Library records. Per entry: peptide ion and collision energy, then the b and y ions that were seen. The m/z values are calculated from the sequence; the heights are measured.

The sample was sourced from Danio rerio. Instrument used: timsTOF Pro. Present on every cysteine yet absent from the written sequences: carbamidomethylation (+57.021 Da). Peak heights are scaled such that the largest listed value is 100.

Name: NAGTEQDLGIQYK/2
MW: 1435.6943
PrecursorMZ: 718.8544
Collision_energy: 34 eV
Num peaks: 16
310.176 65 y2
344.156 50 b4
438.235 53 y3
473.199 55 b5
551.319 100 y4
601.258 42 b6
608.340 93 y5
716.285 28 b7
721.424 41 y6
829.369 30 b8
836.451 48 y7
964.510 59 y8
1093.552 14 y9
1127.533 13 b11
1194.600 29 y10
1251.622 23 y11

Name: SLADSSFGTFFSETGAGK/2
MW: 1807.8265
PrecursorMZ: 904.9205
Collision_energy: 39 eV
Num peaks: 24
201.123 27 b2
204.134 28 y2
272.160 32 b3
275.171 34 y3
332.193 49 y4
387.187 49 b4
433.241 80 y5
474.219 42 b5
561.251 52 b6
562.283 6 y6
649.315 100 y7
708.320 21 b7
765.341 28 b8
796.384 36 y8
866.389 49 b9
943.452 14 y9
1013.457 13 b10
1044.500 19 y10
1101.521 34 y11
1160.526 25 b11
1247.558 32 b12
1248.589 63 y12
1335.622 6 y13
1537.681 17 y15

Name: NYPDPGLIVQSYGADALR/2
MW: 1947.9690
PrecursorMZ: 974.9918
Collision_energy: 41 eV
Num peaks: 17
278.114 100 b2
288.203 41 y2
359.240 90 y3
375.166 35 b3
474.267 47 y4
490.193 31 b4
545.304 15 y5
587.246 40 b5
602.326 49 y6
644.267 56 b6
765.389 16 y7
852.421 41 y8
870.436 48 b8
969.504 36 b9
980.480 35 y9
1079.548 64 y10
1192.632 16 y11

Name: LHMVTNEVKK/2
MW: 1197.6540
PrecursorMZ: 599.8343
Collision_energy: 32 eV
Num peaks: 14
251.150 49 b2
275.208 25 y2
374.276 13 y3
382.191 100 b3
481.259 15 b4
503.319 26 y4
582.307 11 b5
617.362 7 y5
696.350 28 b6
718.409 43 y6
817.478 48 y7
825.392 24 b7
924.461 31 b8
948.518 40 y8

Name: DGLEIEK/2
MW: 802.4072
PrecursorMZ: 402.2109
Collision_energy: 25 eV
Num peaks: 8
276.155 37 y2
286.140 7 b3
389.239 22 y3
415.182 21 b4
518.282 100 y4
528.266 22 b5
631.366 45 y5
688.388 17 y6

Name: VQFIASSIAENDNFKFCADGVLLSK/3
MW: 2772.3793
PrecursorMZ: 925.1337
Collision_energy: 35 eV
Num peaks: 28
228.134 18 b2
234.145 15 y2
347.229 28 y3
375.203 100 b3
460.313 32 y4
488.287 38 b4
559.324 28 b5
559.381 6 y5
616.403 34 y6
619.334 23 y11^2+
646.356 30 b6
733.388 20 b7
749.890 17 y13^2+
832.918 25 b15^2+
846.472 8 b8
906.452 31 b16^2+
917.509 31 b9
928.946 46 y16^2+
962.498 7 y9
964.465 44 y17^2+
1021.007 21 y18^2+
1021.986 7 b18^2+
1064.523 37 y19^2+
1108.039 58 y20^2+
1109.566 50 y10
1143.557 26 y21^2+
1200.099 50 y22^2+
1273.633 12 y23^2+

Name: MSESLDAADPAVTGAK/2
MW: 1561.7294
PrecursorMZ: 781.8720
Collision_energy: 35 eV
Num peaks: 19
218.150 71 y2
219.080 35 b2
275.171 36 y3
348.122 41 b3
376.219 16 y4
435.154 100 b4
475.287 85 y5
548.238 18 b5
643.377 74 y7
663.265 54 b6
734.303 34 b7
758.404 36 y8
805.340 40 b8
829.441 34 y9
900.479 49 y10
1015.505 31 y11
1017.419 11 b10
1128.589 12 y12
1215.622 15 y13

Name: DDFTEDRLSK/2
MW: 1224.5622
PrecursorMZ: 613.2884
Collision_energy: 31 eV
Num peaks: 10
234.145 91 y2
347.229 95 y3
378.130 28 b3
479.177 72 b4
503.330 74 y4
618.357 58 y5
747.400 21 y6
848.447 95 y7
995.516 47 y8
1079.464 100 b9

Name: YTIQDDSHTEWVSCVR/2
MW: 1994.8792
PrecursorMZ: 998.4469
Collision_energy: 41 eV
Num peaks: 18
265.118 23 b2
274.187 26 y2
378.202 45 b3
434.218 15 y3
506.261 30 b4
521.250 100 y4
620.318 55 y5
621.288 26 b5
736.315 30 b6
806.398 32 y6
823.347 46 b7
935.440 32 y7
960.406 12 b8
1036.488 14 y8
1061.453 6 b9
1173.547 21 y9
1190.496 28 b10
1260.579 15 y10

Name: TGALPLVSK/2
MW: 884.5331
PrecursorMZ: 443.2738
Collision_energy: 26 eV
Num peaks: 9
234.145 15 y2
333.213 27 y3
343.198 6 b4
446.297 13 y4
543.350 100 y5
553.334 21 b6
656.434 36 y6
727.471 18 y7
784.493 34 y8

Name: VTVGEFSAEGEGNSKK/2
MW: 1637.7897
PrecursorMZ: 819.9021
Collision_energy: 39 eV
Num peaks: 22
201.123 72 b2
275.208 77 y2
300.192 54 b3
357.213 38 b4
362.240 73 y3
476.283 44 y4
486.256 46 b5
533.304 36 y5
633.324 51 b6
662.347 36 y6
719.368 44 y7
720.356 100 b7
791.393 20 b8
848.411 29 y8
919.448 36 y9
920.436 20 b9
1006.480 40 y10
1153.548 20 y11
1163.521 19 b12
1282.591 19 y12
1339.612 10 y13
1438.681 27 y14

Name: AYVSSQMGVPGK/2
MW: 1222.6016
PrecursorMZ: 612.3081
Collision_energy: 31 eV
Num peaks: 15
204.134 45 y2
235.108 14 b2
301.187 100 y3
334.176 26 b3
400.255 52 y4
421.208 23 b4
457.277 17 y5
588.317 33 y6
636.299 28 b6
716.376 11 y7
803.408 13 y8
824.361 26 b8
890.440 44 y9
923.429 21 b9
989.508 27 y10

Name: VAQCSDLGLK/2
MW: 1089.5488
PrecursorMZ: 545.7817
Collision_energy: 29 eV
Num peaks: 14
260.197 13 y2
299.171 51 b3
317.218 76 y3
430.302 58 y4
459.202 16 b4
545.329 44 y5
632.361 100 y6
661.261 23 b6
774.345 14 b7
792.392 42 y7
831.367 15 b8
920.451 35 y8
944.451 9 b9
991.488 56 y9